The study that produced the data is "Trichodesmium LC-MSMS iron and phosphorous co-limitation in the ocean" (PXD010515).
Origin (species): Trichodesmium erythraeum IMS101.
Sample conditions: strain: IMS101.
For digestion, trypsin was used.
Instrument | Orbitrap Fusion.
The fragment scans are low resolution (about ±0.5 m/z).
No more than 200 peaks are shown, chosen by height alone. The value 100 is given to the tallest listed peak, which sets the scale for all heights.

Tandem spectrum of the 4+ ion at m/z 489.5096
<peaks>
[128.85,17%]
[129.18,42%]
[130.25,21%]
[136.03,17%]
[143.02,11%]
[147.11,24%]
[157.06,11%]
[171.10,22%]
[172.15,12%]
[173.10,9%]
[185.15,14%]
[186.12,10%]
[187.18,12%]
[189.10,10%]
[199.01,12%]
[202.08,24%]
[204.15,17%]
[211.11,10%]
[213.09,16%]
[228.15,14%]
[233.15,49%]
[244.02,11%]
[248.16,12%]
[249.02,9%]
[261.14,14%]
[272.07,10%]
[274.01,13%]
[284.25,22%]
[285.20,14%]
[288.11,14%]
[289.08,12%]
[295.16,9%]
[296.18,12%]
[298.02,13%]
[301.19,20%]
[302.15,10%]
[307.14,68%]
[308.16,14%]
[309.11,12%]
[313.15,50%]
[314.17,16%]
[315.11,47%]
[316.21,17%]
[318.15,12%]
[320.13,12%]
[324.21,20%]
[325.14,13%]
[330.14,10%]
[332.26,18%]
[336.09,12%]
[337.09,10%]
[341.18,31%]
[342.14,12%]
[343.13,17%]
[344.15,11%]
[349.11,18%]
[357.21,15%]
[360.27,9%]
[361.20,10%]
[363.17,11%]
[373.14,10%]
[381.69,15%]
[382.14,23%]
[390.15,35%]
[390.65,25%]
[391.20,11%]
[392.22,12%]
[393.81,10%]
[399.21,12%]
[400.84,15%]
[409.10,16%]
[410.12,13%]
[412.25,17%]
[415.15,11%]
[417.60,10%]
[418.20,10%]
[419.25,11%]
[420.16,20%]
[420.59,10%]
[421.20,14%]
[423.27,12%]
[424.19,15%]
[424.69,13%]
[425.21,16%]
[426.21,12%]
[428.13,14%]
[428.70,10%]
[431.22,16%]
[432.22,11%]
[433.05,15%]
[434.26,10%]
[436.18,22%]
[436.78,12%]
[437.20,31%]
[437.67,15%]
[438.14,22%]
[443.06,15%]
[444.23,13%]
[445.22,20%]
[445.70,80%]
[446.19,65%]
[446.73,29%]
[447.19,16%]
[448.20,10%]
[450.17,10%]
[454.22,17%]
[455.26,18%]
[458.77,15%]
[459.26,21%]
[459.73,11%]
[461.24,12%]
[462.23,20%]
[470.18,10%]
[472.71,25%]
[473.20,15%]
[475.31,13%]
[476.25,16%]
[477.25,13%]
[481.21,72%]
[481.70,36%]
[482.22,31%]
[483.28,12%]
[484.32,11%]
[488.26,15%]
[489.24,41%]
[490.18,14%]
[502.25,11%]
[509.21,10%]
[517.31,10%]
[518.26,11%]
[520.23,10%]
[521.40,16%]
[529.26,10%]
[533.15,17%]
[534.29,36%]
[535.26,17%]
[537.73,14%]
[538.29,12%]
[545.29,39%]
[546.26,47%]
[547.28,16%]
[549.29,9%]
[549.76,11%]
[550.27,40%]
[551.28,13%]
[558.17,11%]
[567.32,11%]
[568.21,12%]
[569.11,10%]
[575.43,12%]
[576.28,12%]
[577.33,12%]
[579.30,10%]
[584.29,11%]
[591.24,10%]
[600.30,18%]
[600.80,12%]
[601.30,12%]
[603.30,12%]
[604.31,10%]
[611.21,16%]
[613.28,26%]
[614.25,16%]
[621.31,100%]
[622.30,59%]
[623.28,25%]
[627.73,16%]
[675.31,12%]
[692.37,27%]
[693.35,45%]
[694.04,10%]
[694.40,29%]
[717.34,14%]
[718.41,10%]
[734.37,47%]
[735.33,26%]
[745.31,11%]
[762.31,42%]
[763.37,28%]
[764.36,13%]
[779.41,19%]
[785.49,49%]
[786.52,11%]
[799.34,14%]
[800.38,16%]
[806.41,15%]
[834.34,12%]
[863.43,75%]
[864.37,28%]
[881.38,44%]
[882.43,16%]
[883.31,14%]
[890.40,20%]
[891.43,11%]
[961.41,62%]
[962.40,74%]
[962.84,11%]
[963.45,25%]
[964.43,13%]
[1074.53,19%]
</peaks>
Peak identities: 147.11 = y1+ +K; 307.14 = y2+ +C(+57.02); 420.16 = y3+ +L; 534.29 = y4+ +N; 621.31 = y5+ +S; 734.37 = y6+ +I; 881.38 = y7+ +F; 436.18 = b4+; 550.27 = b5+ +N; 762.31 = b7+ +PD; 890.40 = b8+ +Q; 445.70 = b8++; 961.41 = b9+ +A; 481.21 = b9++; 1074.53 = b10+ +I; 295.16 = a3+; 535.26 = y4+ M+1; 551.28 = b5+ M+1; 735.33 = y6+ M+1; 882.43 = y7+ M+1; 891.43 = b8+ M+1
Sequence: KGHLNPDQAIFISNLC(+57.02)K
Probability: 99%
Other possibilities: nothing close
Modified residues: carbamidomethylation on C16
Formula: C86H139N25O25S
Calculated monoisotopic mass: 1954.0095 Da
Mass error: -0.1 ppm
Organism: Trichodesmium erythraeum
Order not shown by the fragments: K1-L4, P6-D7